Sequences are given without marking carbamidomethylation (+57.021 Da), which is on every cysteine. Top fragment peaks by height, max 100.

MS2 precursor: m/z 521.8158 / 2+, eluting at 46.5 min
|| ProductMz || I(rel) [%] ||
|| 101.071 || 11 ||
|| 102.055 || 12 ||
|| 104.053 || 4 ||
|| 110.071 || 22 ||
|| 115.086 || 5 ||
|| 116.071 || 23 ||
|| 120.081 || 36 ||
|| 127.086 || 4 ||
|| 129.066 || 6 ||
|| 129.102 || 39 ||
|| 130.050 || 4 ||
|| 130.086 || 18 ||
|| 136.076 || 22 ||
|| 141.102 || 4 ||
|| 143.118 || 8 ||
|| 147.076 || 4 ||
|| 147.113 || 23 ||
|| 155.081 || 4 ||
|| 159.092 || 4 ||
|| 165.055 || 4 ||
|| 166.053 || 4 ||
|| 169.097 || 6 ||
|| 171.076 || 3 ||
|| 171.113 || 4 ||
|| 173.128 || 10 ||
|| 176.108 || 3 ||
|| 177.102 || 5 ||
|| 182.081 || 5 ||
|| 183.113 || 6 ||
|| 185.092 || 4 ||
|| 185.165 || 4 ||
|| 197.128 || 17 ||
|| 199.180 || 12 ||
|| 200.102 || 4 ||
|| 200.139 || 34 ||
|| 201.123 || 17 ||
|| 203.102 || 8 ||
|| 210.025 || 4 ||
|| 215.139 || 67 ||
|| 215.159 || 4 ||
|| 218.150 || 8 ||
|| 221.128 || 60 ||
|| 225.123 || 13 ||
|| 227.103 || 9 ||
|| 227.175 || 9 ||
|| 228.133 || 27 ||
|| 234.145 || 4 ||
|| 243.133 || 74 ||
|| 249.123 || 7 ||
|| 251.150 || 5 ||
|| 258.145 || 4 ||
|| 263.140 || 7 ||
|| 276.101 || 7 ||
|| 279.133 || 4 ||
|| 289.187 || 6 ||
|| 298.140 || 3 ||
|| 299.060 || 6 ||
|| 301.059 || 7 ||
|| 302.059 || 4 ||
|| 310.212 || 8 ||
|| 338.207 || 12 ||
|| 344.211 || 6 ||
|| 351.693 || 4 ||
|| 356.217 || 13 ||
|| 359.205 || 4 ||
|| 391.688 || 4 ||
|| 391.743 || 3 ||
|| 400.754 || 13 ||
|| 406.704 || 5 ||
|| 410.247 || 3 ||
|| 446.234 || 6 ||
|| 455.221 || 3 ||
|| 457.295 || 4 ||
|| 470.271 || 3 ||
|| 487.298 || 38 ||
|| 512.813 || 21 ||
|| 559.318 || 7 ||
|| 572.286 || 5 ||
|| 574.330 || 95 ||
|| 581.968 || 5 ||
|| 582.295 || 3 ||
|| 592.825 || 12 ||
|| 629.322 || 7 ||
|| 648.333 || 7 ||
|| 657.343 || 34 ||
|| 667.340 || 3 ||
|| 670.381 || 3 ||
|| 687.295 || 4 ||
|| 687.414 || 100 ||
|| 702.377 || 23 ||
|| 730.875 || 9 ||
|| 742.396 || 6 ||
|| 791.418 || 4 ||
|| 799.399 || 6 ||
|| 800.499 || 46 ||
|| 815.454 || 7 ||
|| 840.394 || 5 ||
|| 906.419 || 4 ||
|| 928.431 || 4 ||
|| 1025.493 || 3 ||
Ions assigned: 687.414 = y6, 574.330 = y5, 243.133 = b2, 215.139 = a2, 800.499 = y7, 129.102 = y1-H2O, 487.298 = y4, 147.113 = y1, 512.813 = parent-H2O^2+, 130.086 = y1-NH3, 201.123 = internal LS, 356.217 = b3, 400.754 = y7^2+, 225.123 = b2-H2O, 199.180 = internal LI-CO, 338.207 = b3-H2O, 102.055 = a1, 173.128 = internal LS-CO, 227.175 = internal LI, 344.211 = y6^2+, 183.113 = internal LS-H2O, 457.295 = y8^2+, 234.145 = y2, 185.092 = internal SP, 670.381 = y6-NH3, 470.271 = y4-NH3, 391.743 = y7-H2O^2+
Proposed peptides:
1. ELILSPRSK [99%]
Mods: none | Molecular formula: C46H83N13O14 | Calculated mass: 1041.6182 Da | Explained intensity: 52% | Bond coverage: 7 of 8 | Protein: Stathmin (STMN1, P16949) | Protein's organism: Homo sapiens | Measured neutral mass: 1041.617 Da

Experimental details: Material from Homo sapiens was analysed. Sample details: material: brain; extract: sarkosyl-insoluble fraction; method: label-free LC-MS/MS, Q Exactive Plus. Digestion protease: trypsin. The fragmentation method was HCD.